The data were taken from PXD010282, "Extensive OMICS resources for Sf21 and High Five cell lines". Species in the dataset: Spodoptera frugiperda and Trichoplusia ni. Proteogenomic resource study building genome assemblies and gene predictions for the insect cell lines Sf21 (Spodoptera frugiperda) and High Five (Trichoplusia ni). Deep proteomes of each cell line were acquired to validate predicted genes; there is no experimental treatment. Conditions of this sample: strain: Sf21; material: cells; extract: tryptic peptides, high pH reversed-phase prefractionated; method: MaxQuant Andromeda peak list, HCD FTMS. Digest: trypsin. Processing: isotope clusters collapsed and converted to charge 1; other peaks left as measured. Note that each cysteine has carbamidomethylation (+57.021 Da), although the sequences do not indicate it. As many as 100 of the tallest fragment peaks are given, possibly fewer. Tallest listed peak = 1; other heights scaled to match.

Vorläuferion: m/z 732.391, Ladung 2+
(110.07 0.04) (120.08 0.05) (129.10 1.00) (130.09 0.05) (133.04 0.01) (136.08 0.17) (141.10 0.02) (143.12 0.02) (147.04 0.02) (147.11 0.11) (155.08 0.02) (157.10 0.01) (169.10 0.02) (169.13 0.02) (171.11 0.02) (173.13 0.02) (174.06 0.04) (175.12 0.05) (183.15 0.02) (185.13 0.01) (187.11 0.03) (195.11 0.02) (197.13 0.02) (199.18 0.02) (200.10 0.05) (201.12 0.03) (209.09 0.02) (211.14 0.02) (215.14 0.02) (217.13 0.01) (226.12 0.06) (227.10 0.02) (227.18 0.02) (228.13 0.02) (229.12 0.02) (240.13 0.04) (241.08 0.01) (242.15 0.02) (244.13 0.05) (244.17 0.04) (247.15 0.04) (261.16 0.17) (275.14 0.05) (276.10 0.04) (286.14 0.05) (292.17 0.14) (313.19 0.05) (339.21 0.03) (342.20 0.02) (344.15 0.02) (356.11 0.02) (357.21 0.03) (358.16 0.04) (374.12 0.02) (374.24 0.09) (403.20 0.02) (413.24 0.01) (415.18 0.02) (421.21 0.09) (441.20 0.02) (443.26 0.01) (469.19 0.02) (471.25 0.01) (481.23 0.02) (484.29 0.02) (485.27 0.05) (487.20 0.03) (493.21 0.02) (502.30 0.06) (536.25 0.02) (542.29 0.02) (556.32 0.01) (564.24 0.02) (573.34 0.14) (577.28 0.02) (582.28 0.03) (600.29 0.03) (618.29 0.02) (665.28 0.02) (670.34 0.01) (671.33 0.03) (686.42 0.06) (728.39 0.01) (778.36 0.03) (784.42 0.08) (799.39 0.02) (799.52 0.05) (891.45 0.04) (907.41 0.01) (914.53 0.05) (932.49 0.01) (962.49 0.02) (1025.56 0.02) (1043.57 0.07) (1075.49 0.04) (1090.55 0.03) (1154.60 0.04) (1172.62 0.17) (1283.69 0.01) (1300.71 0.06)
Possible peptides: {"YKEEDLLAQLNK": "99%"}
Modifications: none | Formula: C65H106N16O22 | Bonds covered: 11 of 11 | Precursor neutral mass: 1462.767 Da
Annotation: 129.10 (y(1)-H2O), 1172.62 (y(10)), 136.08 (Imm-Y), 261.16 (y(2)), 292.17 (b(2)), 573.34 (y(5)), 147.11 (y(1)), 374.24 (y(3)), 421.21 (b(3)), 1043.57 (y(9)), 1300.71 (y(11)), 686.42 (y(6)), 502.30 (y(4)), 200.10 (internal-AQ), 485.27 (y(4)-NH3), 130.09 (y(1)-NH3), 244.13 (y(2)-NH3), 799.52 (y(7)), 313.19 (internal-LAQ), 914.53 (y(8)), 275.14 (b(2)-NH3), 1154.60 (y(10)-H2O), 891.45 (b(7)), 358.16 (internal-EDL), 487.20 (internal-EEDL), 201.12 (internal-DL-CO), 357.21 (y(3)-NH3), 1090.55 (b(9)), 778.36 (b(6)), 229.12 (internal-DL), 665.28 (b(5)), 342.20 (internal-DLL), 1025.56 (y(9)-H2O), 228.13 (internal-LN), 374.12 (internal-EED), 962.49 (b(8)), 403.20 (b(3)-H2O), 484.29 (y(4)-H2O), 199.18 (internal-LL-CO), 227.18 (internal-LL), 242.15 (internal-QL), 356.11 (internal-EED-H2O), 1283.69 (y(11)-NH3), 185.13 (internal-LA), 556.32 (y(5)-NH3), 471.25 (internal-EDLL), 413.24 (internal-DLLA)